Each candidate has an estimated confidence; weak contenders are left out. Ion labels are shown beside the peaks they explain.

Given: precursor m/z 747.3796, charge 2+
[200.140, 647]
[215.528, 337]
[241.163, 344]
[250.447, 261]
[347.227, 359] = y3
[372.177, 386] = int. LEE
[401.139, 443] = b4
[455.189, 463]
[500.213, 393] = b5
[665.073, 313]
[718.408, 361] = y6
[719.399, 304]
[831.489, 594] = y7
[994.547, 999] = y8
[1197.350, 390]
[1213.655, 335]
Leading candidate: DGNNVYILEEVTK, 0.90
Chemical formula: C65H104N16O24
Calculated monoisotopic mass: 1492.7409 Da
Precursor mass error: +2.5 ppm
Measured neutral mass: 1492.745 Da
Termini: one end was not made by the enzyme
Order not shown by the fragments: D1-N4, L8-E10, V11-K13

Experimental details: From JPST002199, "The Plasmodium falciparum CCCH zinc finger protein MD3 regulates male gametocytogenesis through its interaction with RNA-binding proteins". The sample: organism: Plasmodium falciparum. The proteins were cleaved with trypsin. The method of fragmentation was HCD.